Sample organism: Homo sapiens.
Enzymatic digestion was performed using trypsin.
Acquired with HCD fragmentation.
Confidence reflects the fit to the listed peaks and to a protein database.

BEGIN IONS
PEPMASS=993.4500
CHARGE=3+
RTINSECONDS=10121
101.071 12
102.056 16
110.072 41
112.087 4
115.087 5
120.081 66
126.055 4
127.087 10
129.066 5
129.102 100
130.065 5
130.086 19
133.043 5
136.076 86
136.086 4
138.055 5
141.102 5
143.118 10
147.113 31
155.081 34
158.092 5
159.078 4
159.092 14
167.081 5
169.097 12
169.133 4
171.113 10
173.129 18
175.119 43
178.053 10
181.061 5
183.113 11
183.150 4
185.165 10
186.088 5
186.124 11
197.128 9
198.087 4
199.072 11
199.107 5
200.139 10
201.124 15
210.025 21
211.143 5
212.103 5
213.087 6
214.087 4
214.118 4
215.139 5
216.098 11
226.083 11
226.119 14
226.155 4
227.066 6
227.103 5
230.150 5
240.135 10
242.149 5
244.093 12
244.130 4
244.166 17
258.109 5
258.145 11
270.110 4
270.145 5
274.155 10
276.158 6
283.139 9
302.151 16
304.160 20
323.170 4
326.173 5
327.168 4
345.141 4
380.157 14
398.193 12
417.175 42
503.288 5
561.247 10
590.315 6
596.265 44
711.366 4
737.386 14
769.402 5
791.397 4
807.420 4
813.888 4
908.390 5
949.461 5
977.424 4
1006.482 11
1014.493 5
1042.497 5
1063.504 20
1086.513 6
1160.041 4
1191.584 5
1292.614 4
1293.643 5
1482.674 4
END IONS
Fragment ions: y1+ +K = 147.113, y2+ +E = 276.158, y4+ +NL = 503.288, y5+ +S = 590.315, y6+ +F = 737.386, y8+ +PD = 949.461, y9+ +G = 1006.482, y10+ +G = 1063.504, y11+ +K = 1191.584, y19++ = 1014.493, y21++ +SG = 1086.513, y22++ +F = 1160.041, b2+ +EN = 244.093, y1-H2O+ = 129.102, y1-NH3+ = 130.086, y2-H2O+ = 258.145, b2-H2O+ = 226.083, b2-NH3+ = 227.066, b4-H2O+ = 380.157, a1+ = 102.056, a2+ = 216.098, int. GGP = 212.103, int. GAE = 258.109, int. GPD = 270.110, int. PGF = 302.151, int. SGAE = 345.141, int. PGFD = 417.175, immonium F = 120.081, immonium Y = 136.076
Hits:
* ENPGFDFSGAEISGN(deam)YTKGGPDFSNLEK (90%)
Mods: deamidation on N15 | Chemical formula: C131H188N32O48 | Calculated monoisotopic mass: 2977.3254 Da | Explained intensity: 45% | Source protein: NudC domain-containing protein 2 (NUDCD2, Q8WVJ2) | Protein positions: 130-157 | Species: Homo sapiens | Order not shown by the fragments: E1-N2, P3-D6, S8-G9, A10-T17, P21-D22, N25-L26